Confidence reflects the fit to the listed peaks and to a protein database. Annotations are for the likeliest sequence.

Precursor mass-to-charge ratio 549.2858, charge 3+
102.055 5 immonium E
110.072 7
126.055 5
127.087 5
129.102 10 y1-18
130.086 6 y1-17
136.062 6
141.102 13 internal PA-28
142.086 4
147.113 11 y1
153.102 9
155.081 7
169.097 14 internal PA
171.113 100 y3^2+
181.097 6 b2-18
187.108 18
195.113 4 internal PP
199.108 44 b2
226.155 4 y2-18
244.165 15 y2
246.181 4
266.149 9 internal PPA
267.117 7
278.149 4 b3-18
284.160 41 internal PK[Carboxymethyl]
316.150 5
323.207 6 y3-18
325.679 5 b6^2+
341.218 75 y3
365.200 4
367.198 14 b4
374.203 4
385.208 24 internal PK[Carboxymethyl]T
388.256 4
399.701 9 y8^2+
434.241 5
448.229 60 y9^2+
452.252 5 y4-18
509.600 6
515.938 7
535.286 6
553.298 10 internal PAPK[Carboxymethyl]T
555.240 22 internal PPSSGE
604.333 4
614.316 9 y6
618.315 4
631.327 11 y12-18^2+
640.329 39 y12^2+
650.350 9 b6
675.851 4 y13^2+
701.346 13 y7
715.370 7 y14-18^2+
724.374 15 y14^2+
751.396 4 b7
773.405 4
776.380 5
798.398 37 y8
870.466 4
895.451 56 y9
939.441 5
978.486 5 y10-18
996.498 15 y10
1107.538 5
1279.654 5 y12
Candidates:
1) TPPAPK[Carboxymethyl]TPPSSGEPPK (prob. 75%)

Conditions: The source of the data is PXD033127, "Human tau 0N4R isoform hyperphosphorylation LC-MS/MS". Sample origin: Homo sapiens. Recorded for this sample: material: recombinant tau 0N4R protein; genotype: wild type tau; treatment: PKA then GSK-3beta phosphorylation. The peptides come from proteins digested with trypsin. Spectra were acquired on Q Exactive.